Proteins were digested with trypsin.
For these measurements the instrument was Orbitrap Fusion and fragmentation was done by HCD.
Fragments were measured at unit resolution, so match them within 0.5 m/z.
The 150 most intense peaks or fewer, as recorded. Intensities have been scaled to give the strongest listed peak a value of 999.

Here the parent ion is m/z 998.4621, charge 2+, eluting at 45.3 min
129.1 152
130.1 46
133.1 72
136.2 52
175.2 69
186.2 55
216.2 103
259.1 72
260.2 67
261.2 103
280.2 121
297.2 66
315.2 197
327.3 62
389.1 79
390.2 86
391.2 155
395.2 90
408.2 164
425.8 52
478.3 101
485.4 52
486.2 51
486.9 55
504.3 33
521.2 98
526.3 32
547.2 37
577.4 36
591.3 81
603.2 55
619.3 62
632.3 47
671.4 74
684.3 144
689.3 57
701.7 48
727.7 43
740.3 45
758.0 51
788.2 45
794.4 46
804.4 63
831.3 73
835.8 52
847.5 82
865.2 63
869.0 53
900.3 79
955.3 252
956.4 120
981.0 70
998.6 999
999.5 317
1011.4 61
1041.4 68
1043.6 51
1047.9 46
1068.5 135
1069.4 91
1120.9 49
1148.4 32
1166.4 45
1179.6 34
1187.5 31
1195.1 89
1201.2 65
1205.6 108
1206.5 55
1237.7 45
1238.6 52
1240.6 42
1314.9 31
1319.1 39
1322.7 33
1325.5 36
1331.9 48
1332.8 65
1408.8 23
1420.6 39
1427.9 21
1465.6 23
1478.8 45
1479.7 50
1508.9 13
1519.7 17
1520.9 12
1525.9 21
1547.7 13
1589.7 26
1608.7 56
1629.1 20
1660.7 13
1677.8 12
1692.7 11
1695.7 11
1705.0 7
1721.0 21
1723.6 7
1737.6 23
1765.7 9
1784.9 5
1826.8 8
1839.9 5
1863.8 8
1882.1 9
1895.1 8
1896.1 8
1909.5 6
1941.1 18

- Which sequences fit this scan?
  1) MKEESWHIHFFEYGR 99%

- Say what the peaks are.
  136.2: imm(Y), 175.2: y1+, 260.2: b2+, 389.1: b3+, 395.2: y3+, 478.3: y7++, 521.2: b8++, 671.4: y5+, 740.3: y11++, 804.4: y12++, 869.0: y13++, 955.3: y7+, 956.4: y7+ 13C, 1041.4: b8+, 1068.5: y8+, 1069.4: y8+ 13C, 1187.5: y9-H2O+, 1205.6: y9+, 1206.5: y9+ 13C, 1325.5: b10+, 1478.8: y11+, 1479.7: y11+ 13C, 1589.7: y12-H2O+

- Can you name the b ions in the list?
  b2, b3, b8 and b10.